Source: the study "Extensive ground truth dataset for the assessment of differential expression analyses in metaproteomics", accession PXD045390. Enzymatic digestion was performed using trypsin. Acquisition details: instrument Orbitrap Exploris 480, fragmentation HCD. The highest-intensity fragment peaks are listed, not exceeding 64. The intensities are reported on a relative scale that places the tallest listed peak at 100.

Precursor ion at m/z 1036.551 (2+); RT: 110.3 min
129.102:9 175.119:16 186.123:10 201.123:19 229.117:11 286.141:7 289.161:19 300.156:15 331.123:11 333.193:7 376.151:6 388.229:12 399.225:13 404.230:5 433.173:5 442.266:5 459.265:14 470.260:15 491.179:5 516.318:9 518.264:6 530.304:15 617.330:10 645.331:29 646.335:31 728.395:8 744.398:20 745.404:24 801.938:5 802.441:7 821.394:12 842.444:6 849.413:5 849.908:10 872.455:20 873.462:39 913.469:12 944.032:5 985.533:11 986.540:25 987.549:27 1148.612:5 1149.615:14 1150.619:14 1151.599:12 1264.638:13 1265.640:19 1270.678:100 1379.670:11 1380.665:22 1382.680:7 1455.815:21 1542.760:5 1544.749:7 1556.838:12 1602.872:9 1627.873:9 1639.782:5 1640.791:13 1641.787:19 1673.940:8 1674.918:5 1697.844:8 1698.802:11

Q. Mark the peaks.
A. 175.12: y1; 516.32: y4; 728.40: y6; 842.44: y7; 913.47: y8; 1270.68: y11; 1455.82: y13; 1602.87: y14; 801.94: y14 2+; 300.16: b3; 399.23: b4; 470.26: b5; 617.33: b6; 802.44: b8; 1556.84: b15; 442.27: a5; 333.19: internal FGK; 404.23: internal AFGK

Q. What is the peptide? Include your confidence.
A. {"ADLVAFGKPFIANPDLVER": 0.90}

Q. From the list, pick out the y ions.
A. y1, y4, y6, y7, y8, y11, y13 and y14.